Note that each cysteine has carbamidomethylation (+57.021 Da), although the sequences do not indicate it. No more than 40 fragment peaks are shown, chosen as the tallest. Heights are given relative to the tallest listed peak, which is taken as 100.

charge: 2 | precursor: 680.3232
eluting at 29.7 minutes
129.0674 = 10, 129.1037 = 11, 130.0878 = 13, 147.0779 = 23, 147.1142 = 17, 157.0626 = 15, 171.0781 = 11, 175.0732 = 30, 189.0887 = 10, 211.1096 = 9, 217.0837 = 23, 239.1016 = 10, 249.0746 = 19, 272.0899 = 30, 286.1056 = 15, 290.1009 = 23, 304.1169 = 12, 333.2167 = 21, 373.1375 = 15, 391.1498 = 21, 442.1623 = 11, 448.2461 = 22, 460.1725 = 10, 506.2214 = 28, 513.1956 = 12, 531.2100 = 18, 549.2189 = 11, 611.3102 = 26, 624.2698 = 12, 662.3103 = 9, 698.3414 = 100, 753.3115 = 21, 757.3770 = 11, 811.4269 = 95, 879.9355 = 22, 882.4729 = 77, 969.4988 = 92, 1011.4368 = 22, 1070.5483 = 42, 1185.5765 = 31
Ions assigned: y1 147.1142, y3 333.2167, y4 448.2461, y5 611.3102, y6 698.3414, y7 811.4269, y8 882.4729, y9 969.4988, y10 1070.5483, y11 1185.5765, b2 175.0732, b3 290.1009, b4 391.1498, b6 549.2189, b7 662.3103, y1-18 129.1037, y1-17 130.0878, b2-18 157.0626, b3-18 272.0899, b4-18 373.1375, b5-18 460.1725, b6-18 531.2100, a2 147.0779, internal TS-18 171.0781, internal TS 189.0887, internal DT 217.0837, internal SDT-18 286.1056, internal SDT 304.1169
Top hit: SSDTSALSYDSVK (almost certain, 99%)
Modified residues: none | Cleavages seen: 10 of 12 | From protein: C-Jun-amino-terminal kinase-interacting protein 1 (MAPK8IP1, Q9UQF2) | Protein positions: 368-380 | Species: Homo sapiens | Measured neutral mass: 1358.632 Da | Order not fixed by the main ion series: S11-V12

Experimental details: The analysed material came from Homo sapiens. Fragmentation type: HCD.